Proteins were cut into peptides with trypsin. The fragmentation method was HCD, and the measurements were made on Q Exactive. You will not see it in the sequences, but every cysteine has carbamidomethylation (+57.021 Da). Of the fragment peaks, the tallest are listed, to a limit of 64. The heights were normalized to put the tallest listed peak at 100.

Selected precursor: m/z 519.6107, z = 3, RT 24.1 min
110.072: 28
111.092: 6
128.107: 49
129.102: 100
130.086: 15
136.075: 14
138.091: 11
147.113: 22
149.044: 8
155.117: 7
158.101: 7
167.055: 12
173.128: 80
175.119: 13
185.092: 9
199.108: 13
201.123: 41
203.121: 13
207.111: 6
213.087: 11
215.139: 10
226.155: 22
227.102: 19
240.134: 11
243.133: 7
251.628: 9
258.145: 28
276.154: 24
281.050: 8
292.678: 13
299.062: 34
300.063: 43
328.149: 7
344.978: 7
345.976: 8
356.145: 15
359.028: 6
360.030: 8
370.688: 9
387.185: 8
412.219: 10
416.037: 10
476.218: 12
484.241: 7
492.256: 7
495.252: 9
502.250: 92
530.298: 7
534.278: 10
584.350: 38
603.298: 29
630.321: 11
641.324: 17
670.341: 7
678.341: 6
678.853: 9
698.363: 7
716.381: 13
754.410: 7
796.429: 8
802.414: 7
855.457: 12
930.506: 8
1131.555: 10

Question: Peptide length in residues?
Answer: Length: 14 residues.

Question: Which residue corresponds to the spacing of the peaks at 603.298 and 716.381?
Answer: Measured gap 113.083 versus residue mass 113.084: a match to leucine or isoleucine (L/I).

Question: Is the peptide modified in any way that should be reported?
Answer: No modifications to list.

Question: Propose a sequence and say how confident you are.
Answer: VTPKGETQLTPEEK
Reliability: 99%

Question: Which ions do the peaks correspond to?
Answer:
y1 147.113
y2 276.154
y4 502.250
y4²⁺ 251.628
y5 603.298
y6 716.381
y10 1131.555
y11²⁺ 630.321
y12²⁺ 678.853
b2 201.123
y1-H2O 129.102
y1-NH3 130.086
y2-H2O 258.145
y3-H2O 387.185
y4-H2O 484.241
y12-NH3²⁺ 670.341
b8-H2O²⁺ 412.219
a2 173.128
int TPE 328.149
int PEE 356.145
int PKGETQ 641.324

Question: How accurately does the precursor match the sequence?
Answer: Using the theoretical m/z of 519.6104, one obtains an error of +0.6 ppm.